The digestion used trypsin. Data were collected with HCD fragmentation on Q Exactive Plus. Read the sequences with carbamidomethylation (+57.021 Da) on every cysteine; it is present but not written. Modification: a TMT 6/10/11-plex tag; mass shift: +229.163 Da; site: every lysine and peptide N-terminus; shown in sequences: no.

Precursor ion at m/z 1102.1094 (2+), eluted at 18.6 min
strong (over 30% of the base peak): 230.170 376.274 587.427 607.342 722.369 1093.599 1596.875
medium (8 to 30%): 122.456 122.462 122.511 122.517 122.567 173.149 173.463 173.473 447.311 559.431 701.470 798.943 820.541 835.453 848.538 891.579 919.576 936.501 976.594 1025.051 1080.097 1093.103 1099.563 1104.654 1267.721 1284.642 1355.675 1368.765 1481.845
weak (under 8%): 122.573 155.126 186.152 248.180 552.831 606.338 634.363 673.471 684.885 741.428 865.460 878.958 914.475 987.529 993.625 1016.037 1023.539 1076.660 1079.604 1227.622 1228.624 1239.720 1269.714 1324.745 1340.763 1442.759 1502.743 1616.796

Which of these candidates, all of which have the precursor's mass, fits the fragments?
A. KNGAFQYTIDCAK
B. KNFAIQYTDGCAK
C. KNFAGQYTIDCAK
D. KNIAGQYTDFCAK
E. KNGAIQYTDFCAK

Select C (KNFAGQYTIDCAK).

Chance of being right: 99%
Assigned peaks: 376.274: y1, 447.311: y2, 607.342: y3, 722.369: y4, 835.453: y5, 936.501: y6, 1099.563: y7, 1227.622: y8, 1284.642: y9, 1355.675: y10, 1502.743: y11, 1616.796: y12, 587.427: b1, 701.470: b2, 848.538: b3, 919.576: b4, 976.594: b5, 1104.654: b6, 552.831: b6^2, 1267.721: b7, 634.363: b7^2, 1368.765: b8, 684.885: b8^2, 1481.845: b9, 741.428: b9^2, 1596.875: b10, 798.943: b10^2, 878.958: b11^2, 914.475: b12^2, 559.431: a1, 673.471: a2, 820.541: a3, 891.579: a4, 1076.660: a6, 1239.720: a7, 1340.763: a8, 1093.103: prec-H2O^2, 1093.599: prec-NH3^2, 230.170: whole tag, 1228.624: y8 iso1